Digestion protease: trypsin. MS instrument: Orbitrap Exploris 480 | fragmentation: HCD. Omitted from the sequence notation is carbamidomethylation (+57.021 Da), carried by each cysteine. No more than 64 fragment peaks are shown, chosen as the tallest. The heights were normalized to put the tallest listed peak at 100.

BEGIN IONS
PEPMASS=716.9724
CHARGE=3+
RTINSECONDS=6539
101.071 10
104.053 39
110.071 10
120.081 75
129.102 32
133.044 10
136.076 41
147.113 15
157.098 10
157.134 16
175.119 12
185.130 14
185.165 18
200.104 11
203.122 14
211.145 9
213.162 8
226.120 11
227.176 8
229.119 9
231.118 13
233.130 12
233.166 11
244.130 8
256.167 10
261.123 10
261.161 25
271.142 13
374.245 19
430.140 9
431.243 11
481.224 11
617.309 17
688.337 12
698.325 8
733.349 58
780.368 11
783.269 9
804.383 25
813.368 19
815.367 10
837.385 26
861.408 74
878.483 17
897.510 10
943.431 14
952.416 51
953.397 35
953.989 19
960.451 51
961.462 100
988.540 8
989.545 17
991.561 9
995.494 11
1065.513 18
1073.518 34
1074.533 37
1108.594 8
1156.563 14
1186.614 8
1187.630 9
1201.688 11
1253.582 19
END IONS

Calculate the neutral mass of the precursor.
First m/z − 1.00728, then × 3: 2147.895 Da.

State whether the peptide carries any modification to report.
No reportable modification.

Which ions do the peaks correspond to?
Imm-F 120.081, y8+ 952.416, Imm-Y 136.076, Imm-M 104.053, y1-H2O+ 129.102, y7+ 837.385, y11+ 1253.582, y9+ 1065.513, y5+ 617.309, y1+ 147.113, y3+ 431.243, y6+ 780.368, a1+ 133.044, Imm-Q 101.071, Imm-H 110.071, b6+ 783.269

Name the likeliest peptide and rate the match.
CSQEDYLGMIDGYADHFK
Estimated confidence: near certain, 99%
Could also be: none found
Apparently also in the isolation window: QAAPGCDLFIIVGAPNSSNSK (3+, m/z 716.03): b2+ 200.104, b3+ 271.142, y7+ 733.349, y9+ 861.408, b10+ 1073.518